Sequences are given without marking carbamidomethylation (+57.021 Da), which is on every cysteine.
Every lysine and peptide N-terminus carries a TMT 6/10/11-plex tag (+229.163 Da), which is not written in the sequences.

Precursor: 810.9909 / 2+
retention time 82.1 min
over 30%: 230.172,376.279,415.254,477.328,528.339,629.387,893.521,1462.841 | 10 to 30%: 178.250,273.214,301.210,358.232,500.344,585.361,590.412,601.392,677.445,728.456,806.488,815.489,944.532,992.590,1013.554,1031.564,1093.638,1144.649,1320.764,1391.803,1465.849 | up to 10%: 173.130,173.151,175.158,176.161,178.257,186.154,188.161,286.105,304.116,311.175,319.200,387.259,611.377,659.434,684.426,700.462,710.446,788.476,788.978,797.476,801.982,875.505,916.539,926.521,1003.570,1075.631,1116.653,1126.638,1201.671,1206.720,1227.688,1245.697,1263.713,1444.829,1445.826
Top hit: AGGLTVSESLTK (prob. 99%)
Chemical formula: C65[13C]8H127N15[15N]2O23
Mass error: +10.6 ppm
Share of listed intensity explained: 81%
Bond coverage: 11 of 11
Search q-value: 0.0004
Protein's organism: Desulfitobacterium hafniense
Observed mass: 1619.967 Da
Order taken from the database: none
Assigned peaks:
m/z 230.17: intact tag
m/z 629.39: b5
m/z 893.52: y6
m/z 415.25: b3
m/z 528.34: b4
m/z 477.33: y2
m/z 376.28: y1
m/z 677.45: y4
m/z 1031.56: b9
m/z 728.46: b6
m/z 500.34: a4
m/z 944.53: b8
m/z 301.21: b1
m/z 815.49: b7
m/z 1093.64: y8
m/z 273.21: a1
m/z 1320.76: y11
m/z 992.59: y7
m/z 590.41: y3
m/z 1144.65: b10
m/z 358.23: b2
m/z 1013.55: b9-H2O
m/z 806.49: y5
m/z 601.39: a5
m/z 700.46: a6
m/z 801.98: precursor-H2O++
m/z 926.52: b8-H2O
m/z 1245.70: b11
m/z 916.54: a8
m/z 611.38: b5-H2O
m/z 1116.65: a10
m/z 710.45: b6-H2O
m/z 387.26: a3
m/z 1126.64: b10-H2O
m/z 1206.72: y9
m/z 797.48: b7-H2O
m/z 1003.57: a9
m/z 875.51: y6-H2O
m/z 304.12: internal SES
m/z 1227.69: b11-H2O
m/z 659.43: y4-H2O
m/z 1075.63: y8-H2O
m/z 788.48: y5-H2O
m/z 286.11: internal SES-H2O

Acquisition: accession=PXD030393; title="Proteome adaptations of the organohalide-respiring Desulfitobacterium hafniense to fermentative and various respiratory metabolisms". Source organism: Desulfitobacterium hafniense DCB-2. Sample conditions: strain: DCB-2; material: cells; extract: OFF-Gel peptide fraction; fraction: 06. Digestion was done with trypsin. The peptide ions were fragmented by HCD; the mass spectrometer was Orbitrap Fusion Lumos.